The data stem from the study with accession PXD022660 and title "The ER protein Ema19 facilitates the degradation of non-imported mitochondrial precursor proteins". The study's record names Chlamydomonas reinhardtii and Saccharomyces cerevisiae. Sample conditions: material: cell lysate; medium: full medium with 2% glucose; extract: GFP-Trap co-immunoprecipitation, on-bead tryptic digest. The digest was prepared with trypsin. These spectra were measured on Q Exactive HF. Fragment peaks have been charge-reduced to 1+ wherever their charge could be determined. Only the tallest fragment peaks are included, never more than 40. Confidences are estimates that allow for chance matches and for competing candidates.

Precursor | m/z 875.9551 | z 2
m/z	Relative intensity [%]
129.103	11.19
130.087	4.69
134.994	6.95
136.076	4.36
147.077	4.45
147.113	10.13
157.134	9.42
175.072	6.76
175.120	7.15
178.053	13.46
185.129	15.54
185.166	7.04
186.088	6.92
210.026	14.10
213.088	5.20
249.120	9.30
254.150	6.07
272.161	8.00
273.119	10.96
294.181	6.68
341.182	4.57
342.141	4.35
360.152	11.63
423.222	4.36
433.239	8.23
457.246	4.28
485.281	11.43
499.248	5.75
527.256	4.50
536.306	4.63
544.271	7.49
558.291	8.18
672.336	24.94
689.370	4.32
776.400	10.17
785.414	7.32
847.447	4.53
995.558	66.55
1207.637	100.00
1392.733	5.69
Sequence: LASSGQPDPLINTYFK
How sure: 0.99
Modifications: none
Chemical formula: C80H123N19O25
Mass error: +1.1 ppm
Matched intensity: 75%
Source protein: Myosin-5 (MYO5, Q04439)
Protein positions: 884-899
Protein's organism: Saccharomyces cerevisiae
Precursor neutral mass: 1749.896 Da
Matched peaks:
y1	147.113
y2	294.181
y3	457.246
y4	558.291
y5	672.336
y6	785.414
y8	995.558
y10	1207.637
b2	185.129
b3	272.161
b6	544.271
y1-H2O	129.103
y1-NH3	130.087
b3-H2O	254.150
b4-H2O	341.182
a2	157.134
SS-CO internal	147.077
SS internal	175.072
GQ internal	186.088
PD internal	213.088
SGQ internal	273.119
SSGQ internal	360.152
PDPL internal	423.222
PDPLI internal	536.306
imm(Y)	136.076